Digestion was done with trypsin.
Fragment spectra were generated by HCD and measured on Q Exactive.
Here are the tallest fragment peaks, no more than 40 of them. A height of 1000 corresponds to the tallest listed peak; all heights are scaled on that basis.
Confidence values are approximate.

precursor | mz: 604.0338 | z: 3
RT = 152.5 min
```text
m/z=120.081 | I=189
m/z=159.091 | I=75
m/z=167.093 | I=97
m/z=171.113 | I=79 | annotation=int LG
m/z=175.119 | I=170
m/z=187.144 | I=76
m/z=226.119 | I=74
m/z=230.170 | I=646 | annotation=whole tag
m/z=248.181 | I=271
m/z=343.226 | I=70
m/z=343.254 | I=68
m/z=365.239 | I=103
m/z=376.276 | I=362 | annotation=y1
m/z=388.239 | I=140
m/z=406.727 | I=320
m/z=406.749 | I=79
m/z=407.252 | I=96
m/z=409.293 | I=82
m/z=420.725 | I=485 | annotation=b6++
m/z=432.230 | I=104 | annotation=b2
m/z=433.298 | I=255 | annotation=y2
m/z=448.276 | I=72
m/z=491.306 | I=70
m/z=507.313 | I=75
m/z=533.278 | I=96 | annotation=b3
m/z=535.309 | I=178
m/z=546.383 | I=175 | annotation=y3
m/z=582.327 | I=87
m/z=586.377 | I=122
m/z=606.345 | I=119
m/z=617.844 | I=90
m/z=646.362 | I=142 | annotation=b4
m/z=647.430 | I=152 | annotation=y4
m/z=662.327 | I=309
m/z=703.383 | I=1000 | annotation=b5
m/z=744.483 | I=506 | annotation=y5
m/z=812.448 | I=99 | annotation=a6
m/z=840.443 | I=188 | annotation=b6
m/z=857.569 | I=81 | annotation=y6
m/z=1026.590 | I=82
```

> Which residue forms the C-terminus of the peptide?
The residue is lysine (K).

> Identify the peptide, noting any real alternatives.
(+229.16)-SDTLGHILPTLGK(+229.16), 99%

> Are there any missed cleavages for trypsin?
Missed sites: 0.

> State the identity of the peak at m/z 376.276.
m/z: 376.276 | Ion: y1 | Description: the last residue (K), charge 1+